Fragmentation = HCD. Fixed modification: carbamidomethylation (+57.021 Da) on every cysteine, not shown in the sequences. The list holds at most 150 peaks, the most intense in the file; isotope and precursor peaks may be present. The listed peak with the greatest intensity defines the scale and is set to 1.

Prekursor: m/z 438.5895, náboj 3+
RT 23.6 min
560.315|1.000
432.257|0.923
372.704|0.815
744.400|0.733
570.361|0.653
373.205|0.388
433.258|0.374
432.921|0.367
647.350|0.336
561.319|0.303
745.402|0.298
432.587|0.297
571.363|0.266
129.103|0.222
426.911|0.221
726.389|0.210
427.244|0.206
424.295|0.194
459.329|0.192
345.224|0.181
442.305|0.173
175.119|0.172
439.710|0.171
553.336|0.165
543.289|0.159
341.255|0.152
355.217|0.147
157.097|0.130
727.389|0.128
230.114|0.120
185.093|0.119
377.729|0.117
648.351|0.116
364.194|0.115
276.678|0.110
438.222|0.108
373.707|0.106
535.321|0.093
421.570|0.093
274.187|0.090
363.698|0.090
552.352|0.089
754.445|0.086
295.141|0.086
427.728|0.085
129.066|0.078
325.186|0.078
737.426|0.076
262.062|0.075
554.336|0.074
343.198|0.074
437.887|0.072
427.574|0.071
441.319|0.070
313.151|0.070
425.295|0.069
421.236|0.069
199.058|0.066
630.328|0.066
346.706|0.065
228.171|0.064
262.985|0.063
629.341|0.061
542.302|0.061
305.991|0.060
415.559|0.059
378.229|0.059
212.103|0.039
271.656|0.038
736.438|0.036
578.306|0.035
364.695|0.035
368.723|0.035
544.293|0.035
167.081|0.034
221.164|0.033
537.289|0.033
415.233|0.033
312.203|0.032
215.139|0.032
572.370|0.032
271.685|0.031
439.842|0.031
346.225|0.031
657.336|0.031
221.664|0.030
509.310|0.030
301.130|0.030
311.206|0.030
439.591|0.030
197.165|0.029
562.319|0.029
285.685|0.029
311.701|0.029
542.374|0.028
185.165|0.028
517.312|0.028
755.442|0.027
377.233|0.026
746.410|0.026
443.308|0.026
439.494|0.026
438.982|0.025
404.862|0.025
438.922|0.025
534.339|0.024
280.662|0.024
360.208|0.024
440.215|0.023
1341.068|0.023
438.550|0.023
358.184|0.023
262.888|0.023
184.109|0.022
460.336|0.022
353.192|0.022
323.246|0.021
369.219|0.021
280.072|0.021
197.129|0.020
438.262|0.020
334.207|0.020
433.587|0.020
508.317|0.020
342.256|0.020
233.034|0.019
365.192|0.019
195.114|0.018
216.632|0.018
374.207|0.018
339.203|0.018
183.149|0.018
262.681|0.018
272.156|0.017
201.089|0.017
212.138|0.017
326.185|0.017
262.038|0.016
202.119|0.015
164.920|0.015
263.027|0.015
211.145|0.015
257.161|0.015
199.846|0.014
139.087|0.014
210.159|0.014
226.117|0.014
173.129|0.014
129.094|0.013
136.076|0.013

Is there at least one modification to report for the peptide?
None.

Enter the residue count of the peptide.
12 residues.

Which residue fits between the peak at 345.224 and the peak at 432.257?
gap=87.033; residue=serine (S); residue mass=87.032

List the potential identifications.
KVLTQPSQSAVR (0.99)

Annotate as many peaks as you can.
157.097 int PS-CO
167.081 int PS-H2O
175.119 y1
185.093 int PS
197.129 int LT-H2O
202.119 int TQ-CO
210.159 b2-H2O
211.145 b2-NH3
212.103 int TQ-H2O
215.139 int LT
216.632 y4(2+)
226.117 int QP
228.171 b2
230.114 int TQ
257.161 y2-NH3
271.656 y5-H2O(2+)
272.156 y5-H2O(2+) M+1
274.187 y2
276.678 b5-H2O(2+)
280.662 y5(2+)
285.685 b5(2+)
295.141 int QPS-H2O
313.151 int QPS
323.246 b3-H2O
325.186 int LTQ-H2O
334.207 b6(2+)
341.255 b3
342.256 b3 M+1
343.198 int LTQ
345.224 y3
346.225 y3 M+1
363.698 y7-H2O(2+)
364.194 y7-NH3(2+)
364.695 y7-NH3(2+) M+1
368.723 b7-H2O(2+)
372.704 y7(2+)
373.205 y7(2+) M+1
373.707 y7(2+) M+2
374.207 y7(2+) M+3
377.729 b7(2+)
378.229 b7(2+) M+1
415.233 y4-NH3
424.295 b4-H2O
425.295 b4-H2O M+1
427.728 y8-H2O(2+)
432.257 y4
433.258 y4 M+1
442.305 b4
443.308 b4 M+1
542.302 y5-H2O
543.289 y5-NH3
544.293 y5-NH3 M+1
552.352 b5-H2O
553.336 b5-NH3
554.336 b5-NH3 M+1
560.315 y5
561.319 y5 M+1
562.319 y5 M+2
570.361 b5
571.363 b5 M+1
572.370 b5 M+2
629.341 y6-H2O
630.328 y6-NH3
647.350 y6
648.351 y6 M+1
726.389 y7-H2O
727.389 y7-H2O M+1
736.438 b7-H2O
737.426 b7-NH3
744.400 y7
745.402 y7 M+1
746.410 y7 M+2
754.445 b7
755.442 b7 M+1

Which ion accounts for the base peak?
The signal at m/z 560.315 corresponds to y5, namely the last 5 residues (QSAVR), charge 1+.